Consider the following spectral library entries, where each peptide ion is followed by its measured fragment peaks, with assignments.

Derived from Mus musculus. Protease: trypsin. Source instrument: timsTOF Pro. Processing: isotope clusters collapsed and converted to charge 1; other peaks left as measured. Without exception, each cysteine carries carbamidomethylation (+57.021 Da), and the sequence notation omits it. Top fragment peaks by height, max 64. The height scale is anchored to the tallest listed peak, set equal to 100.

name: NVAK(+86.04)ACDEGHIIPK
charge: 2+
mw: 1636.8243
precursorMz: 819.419
mz: [286.174, 499.287, 570.324, 713.488, 714.367, 802.905, 810.410, 908.483, 1068.512, 1139.550, 1281.585, 1353.670, 1353.685, 1394.666, 1424.722, 1523.779, 1533.774, 1621.807, 1635.775, 1635.884, 1637.827]
ab: [1, 3, 1, 2, 1, 2, 1, 1, 2, 9, 1, 3, 1, 4, 8, 2, 1, 3, 2, 1, 100]
annotation: [null, "b4", "b5", null, null, null, "precursor-H2O++", "y8", "y9", "y10", "b11", null, "y11", "b12", "y12", "y13", null, null, null, null, "precursor"]
Match probability: 0.90

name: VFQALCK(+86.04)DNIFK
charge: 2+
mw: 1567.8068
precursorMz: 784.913
mz: [244.165, 277.156, 364.188, 375.167, 375.201, 376.167, 385.205, 416.210, 418.252, 431.267, 444.209, 446.240, 460.258, 468.245, 478.266, 486.259, 487.326, 521.307, 532.327, 559.320, 607.309, 631.303, 636.332, 645.359, 659.359, 692.345, 737.382, 767.391, 767.912, 787.314, 787.387, 793.408, 801.448, 819.435, 821.434, 822.438, 830.413, 850.464, 906.491, 918.510, 920.510, 993.482, 1005.562, 1010.495, 1049.505, 1068.569, 1083.570, 1092.587, 1123.582, 1125.578, 1184.614, 1194.614, 1205.682, 1256.668, 1305.662, 1322.676, 1323.673, 1353.668, 1470.743, 1532.801, 1552.796, 1569.679, 1569.819, 1574.711]
ab: [7, 3, 4, 2, 10, 2, 2, 2, 2, 2, 2, 12, 5, 2, 2, 2, 2, 7, 2, 7, 3, 2, 7, 3, 2, 3, 2, 2, 3, 3, 3, 7, 2, 2, 4, 7, 3, 14, 10, 3, 12, 2, 8, 38, 2, 2, 10, 11, 16, 9, 11, 30, 2, 7, 17, 5, 33, 4, 9, 5, 22, 2, 100, 10]
annotation: [null, "y2-NH3", null, null, "b3", null, null, null, null, null, "internal K(+86.04)DN", "b4", "internal FQAL", null, null, null, null, "y4", null, "b5", null, null, "y5", null, null, null, null, null, null, null, null, null, null, null, null, null, null, "y6", null, null, null, "y7-NH3", null, "y7", null, null, null, null, "y8", null, null, "y9", null, null, "y10-NH3", "y10", null, null, null, null, null, null, null, null]
Match probability: 0.90

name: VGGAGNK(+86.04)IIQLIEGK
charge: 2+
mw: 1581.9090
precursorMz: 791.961
mz: [315.167, 333.177, 446.261, 456.219, 559.346, 653.324, 670.355, 687.402, 765.429, 767.408, 793.983, 800.487, 896.519, 913.573, 1024.582, 1127.709, 1137.653, 1250.746, 1298.763, 1369.804, 1427.817, 1483.843, 1564.901, 1566.886, 1582.917]
ab: [1, 4, 2, 2, 2, 5, 3, 5, 1, 1, 1, 10, 2, 10, 2, 1, 1, 3, 2, 3, 3, 4, 9, 4, 100]
annotation: ["y3-H2O", "y3", "y4", "b6", "y5", "b7-NH3", "b7", "y6", "b8-H2O", null, null, "y7", "b9", "y8", "b10", "y9", "b11", "b12", "y11", "y12", null, "y14", null, null, "precursor"]
Match probability: 0.90